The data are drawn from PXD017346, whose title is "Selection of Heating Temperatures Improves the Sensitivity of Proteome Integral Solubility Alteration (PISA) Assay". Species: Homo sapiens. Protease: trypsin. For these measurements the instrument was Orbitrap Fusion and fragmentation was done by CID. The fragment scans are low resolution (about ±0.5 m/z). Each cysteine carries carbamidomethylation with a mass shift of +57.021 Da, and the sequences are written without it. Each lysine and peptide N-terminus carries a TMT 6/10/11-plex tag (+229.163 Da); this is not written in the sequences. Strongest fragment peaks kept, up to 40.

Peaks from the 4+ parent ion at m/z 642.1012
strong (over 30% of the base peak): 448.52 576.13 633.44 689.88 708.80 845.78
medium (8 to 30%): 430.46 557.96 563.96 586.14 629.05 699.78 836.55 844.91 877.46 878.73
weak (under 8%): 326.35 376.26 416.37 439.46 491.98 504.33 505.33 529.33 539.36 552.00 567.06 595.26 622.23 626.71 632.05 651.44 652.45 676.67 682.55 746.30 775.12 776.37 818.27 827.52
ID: SVLCSTPTINIPASPFM(ox)QK [almost certain, 99%]
PTMs: oxidation on M17 | Mass error: +0.3 ppm | Intensity explained: 56% | Bond coverage: 9 of 18 | Protein match: Lymphokine-activated killer T-cell-originated protein kinase (PBK, Q96KB5) | Residues: 19-37 | Taxon: Homo sapiens | Neutral mass: 2564.376 Da
Peaks accounted for:
376.26 y1
416.37 b2
448.52 y5(2+)
504.33 y2
505.33 y2 iso1
529.33 b3
576.13 y8(2+)
633.44 y3-H2O
651.44 y3
708.80 b11(2+)
776.37 b5
844.91 y13(2+)
877.46 b6